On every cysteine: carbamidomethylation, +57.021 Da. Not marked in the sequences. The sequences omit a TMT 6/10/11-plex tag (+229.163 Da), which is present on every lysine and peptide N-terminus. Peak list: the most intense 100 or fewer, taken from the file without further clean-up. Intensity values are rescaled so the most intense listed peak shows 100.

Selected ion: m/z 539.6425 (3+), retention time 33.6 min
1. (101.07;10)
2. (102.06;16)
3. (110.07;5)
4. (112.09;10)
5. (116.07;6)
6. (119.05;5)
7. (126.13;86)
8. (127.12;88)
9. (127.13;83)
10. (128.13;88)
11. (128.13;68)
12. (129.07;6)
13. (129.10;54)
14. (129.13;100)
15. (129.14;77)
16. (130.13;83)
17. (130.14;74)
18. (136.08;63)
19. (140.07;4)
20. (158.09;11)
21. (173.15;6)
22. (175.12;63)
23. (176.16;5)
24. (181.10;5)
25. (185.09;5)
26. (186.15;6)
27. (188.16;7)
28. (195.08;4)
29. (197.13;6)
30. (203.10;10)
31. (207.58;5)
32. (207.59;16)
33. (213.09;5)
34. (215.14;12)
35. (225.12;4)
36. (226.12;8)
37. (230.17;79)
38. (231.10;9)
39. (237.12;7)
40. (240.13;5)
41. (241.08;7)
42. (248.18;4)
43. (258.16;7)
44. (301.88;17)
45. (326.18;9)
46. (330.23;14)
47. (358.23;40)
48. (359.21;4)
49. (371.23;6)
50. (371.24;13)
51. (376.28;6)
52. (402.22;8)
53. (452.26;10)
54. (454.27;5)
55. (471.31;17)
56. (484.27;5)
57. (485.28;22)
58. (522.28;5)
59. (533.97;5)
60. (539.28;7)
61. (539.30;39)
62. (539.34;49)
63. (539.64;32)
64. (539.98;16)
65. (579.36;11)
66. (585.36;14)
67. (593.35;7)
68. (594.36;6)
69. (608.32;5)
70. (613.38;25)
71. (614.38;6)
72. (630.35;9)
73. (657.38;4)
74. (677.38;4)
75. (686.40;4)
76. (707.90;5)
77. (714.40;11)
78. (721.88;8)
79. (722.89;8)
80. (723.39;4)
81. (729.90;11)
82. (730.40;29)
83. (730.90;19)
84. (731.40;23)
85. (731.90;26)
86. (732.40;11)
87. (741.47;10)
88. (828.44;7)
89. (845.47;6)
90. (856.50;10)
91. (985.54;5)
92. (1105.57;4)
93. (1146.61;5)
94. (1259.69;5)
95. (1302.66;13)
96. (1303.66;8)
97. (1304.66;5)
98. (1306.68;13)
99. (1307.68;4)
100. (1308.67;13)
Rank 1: QLNENKQER 99%
Modified residues: only the fixed ones | Theoretical neutral mass: 1615.9048 Da | Error: +0.6 ppm | Intensity explained: 59% | Bond coverage: 8 of 8 | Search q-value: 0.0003 | Source protein: Splicing factor U2AF 65 kDa subunit (U2af2, P26369) | Taxon: Mus musculus | Stretches of unproven order: none
Labelled peaks:
- 175.12: y1+ +R
- 452.26: y5++
- 1146.61: y7+ +NE
- 1259.69: y8+ +L
- 630.35: y8++
- 358.23: b1+ +Q
- 471.31: b2+ +L
- 585.36: b3+ +N
- 714.40: b4+ +E
- 828.44: b5+ +N
- 593.35: b6++ +K
- 657.38: b7++ +Q
- 158.09: y1-NH3+
- 330.23: a1+
- 686.40: a4+
- 533.97: precursor-NH3+++
- 539.64: precursor+++
- 101.07: immonium Q
- 102.06: immonium E
- 112.09: immonium R-NH3
- 230.17: tag ion
- 126.13: tag reporter
- 127.12: tag reporter
- 127.13: tag reporter
- 128.13: tag reporter
- 128.13: tag reporter
- 129.13: tag reporter
- 129.14: tag reporter
- 130.13: tag reporter
- 130.14: tag reporter
- 539.98: precursor+++ 13C

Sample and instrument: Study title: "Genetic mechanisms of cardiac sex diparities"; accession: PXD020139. Source organism: Mus musculus. Recorded for this sample: material: heart; mixed conditions: sexes and strains or genotypes in one TMT set; fraction: 3. Digestion enzyme: trypsin. How were the spectra acquired? On Q Exactive HF, using HCD.